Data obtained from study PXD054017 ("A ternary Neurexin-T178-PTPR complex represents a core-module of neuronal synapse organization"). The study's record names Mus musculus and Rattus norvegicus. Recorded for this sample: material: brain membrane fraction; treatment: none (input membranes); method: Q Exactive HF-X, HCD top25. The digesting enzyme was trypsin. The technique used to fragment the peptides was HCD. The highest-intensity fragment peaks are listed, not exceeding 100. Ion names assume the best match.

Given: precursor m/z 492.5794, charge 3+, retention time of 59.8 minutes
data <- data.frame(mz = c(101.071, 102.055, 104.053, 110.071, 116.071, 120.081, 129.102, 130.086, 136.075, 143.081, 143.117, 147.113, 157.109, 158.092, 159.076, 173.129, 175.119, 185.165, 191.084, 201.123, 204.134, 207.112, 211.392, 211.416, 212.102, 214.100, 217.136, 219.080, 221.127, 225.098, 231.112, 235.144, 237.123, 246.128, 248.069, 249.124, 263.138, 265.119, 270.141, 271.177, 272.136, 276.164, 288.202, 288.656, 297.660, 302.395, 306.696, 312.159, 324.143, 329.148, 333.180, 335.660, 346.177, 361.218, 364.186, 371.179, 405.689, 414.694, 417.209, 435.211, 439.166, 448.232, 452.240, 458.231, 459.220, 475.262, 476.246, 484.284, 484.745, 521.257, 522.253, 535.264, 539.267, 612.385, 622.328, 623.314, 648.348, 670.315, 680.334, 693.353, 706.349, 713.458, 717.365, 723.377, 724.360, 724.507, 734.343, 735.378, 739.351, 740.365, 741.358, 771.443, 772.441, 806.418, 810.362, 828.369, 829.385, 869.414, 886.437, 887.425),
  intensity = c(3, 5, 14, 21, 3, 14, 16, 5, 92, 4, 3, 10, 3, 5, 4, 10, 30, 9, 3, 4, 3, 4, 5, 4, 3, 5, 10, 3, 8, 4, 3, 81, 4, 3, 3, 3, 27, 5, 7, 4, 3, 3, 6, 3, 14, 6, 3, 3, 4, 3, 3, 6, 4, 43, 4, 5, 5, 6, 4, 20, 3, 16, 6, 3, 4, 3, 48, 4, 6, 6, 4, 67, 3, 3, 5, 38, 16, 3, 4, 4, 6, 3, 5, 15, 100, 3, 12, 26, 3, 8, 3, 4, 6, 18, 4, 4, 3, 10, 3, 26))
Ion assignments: 175.12: y1 +R, 288.20: y2 +I, 448.23: y3 +C[+57.0215], 535.26: y4 +S, 648.35: y5 +L, 735.38: y6 +S, 806.42: y7 +A, 158.09: b2++ +KW, 452.24: b3 +H, 539.27: b4 +S, 270.14: b4++, 670.32: b5 +M, 335.66: b5++, 371.18: b6++ +A, 414.69: b7++ +S, 157.11: y1-H2O, 271.18: y2-NH3, 717.37: y6-H2O, 435.21: b3-NH3, 521.26: b4-H2O, 810.36: b7-H2O, 405.69: b7-H2O++, 104.05: Imm-M, 110.07: Imm-H, 522.25: b4-H2O isotope
Leading candidate: KWHSMASLSC[+57.0215]IR
Match probability: 99%
Modified residues: carbamidomethylation on C10 | Calculated monoisotopic mass: 1474.7173 Da | Error: -0.6 ppm